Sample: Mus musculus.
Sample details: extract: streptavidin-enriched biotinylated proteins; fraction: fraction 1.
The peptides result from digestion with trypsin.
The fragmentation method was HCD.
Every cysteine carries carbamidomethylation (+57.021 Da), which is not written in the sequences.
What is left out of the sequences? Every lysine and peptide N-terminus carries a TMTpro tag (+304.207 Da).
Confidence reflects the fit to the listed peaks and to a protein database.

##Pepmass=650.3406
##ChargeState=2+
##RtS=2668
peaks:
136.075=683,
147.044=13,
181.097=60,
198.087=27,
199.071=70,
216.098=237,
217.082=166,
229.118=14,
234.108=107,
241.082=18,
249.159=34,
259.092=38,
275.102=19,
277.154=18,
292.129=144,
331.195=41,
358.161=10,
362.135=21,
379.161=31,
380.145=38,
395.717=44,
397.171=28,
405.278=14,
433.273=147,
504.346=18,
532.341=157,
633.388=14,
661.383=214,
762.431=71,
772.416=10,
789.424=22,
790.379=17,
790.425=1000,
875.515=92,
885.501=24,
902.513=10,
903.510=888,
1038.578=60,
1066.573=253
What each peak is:
| m/z | ion |
|---|---|
| 234.108 | y2 +QS |
| 397.171 | y3 +Y |
| 433.273 | b1 +Q |
| 532.341 | b2 +V |
| 661.383 | b3 +E |
| 790.425 | b4 +E |
| 903.510 | b5 +L |
| 1066.573 | b6 +Y |
| 216.098 | y2-H2O |
| 217.082 | y2-NH3 |
| 379.161 | y3-H2O |
| 380.145 | y3-NH3 |
| 772.416 | b4-H2O |
| 885.501 | b5-H2O |
| 405.278 | a1 |
| 504.346 | a2 |
| 633.388 | a3 |
| 762.431 | a4 |
| 875.515 | a5 |
| 1038.578 | a6 |
| 229.118 | int. VE |
| 241.082 | int. EE-H2O |
| 249.159 | int. LY-CO |
| 259.092 | int. EE |
| 277.154 | int. LY |
| 292.129 | int. YQ |
| 358.161 | int. VEE |
| 136.075 | immonium Y |
Sequence: QVEELYQS
Conf.: firm, 99%
Formula: C51[13C]7H91N11[15N]2O20; Theoretical neutral mass: 1298.6679 Da; Precursor mass error: -1.0 ppm; Share of listed intensity explained: 93%; Bond coverage: 6 of 7; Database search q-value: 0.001; Protein: Spectrin alpha chain, non-erythrocytic 1 (Sptan1, P16546); Taxon: Mus musculus; Peptide ends: one end was not made by the enzyme; Residues whose order the peaks leave open: Q7-S8